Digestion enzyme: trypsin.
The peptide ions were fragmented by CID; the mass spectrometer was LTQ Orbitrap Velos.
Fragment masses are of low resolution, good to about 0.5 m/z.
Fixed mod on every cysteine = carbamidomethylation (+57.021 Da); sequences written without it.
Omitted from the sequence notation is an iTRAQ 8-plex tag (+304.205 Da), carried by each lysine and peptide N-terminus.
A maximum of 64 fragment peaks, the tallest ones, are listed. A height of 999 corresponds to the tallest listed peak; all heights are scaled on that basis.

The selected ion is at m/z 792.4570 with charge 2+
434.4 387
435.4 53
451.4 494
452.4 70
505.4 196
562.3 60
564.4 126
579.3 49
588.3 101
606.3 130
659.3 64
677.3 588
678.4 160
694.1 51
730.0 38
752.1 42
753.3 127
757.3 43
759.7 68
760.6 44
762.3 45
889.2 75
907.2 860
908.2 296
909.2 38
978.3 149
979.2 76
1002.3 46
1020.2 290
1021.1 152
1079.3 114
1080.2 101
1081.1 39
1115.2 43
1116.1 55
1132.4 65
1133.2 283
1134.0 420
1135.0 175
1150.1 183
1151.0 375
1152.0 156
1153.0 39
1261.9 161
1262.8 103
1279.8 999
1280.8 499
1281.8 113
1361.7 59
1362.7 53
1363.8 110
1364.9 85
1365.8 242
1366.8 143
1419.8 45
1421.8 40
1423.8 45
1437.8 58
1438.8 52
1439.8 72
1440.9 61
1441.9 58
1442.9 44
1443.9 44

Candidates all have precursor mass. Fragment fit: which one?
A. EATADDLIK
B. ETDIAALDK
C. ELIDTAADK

Result: A, EATADDLIK.

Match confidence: 0.99
Matched peaks:
ion	m/z
b1+	434.4
b1+ isotope	435.4
y1+	451.4
y1+ isotope	452.4
b2+	505.4
y2+	564.4
b3-H2O+	588.3
b3+	606.3
b4+ or y3+	677.3
b6+ or y5+	907.2
y6+	978.3
y6+ isotope	979.2
b7-H2O+	1002.3
y7+	1079.3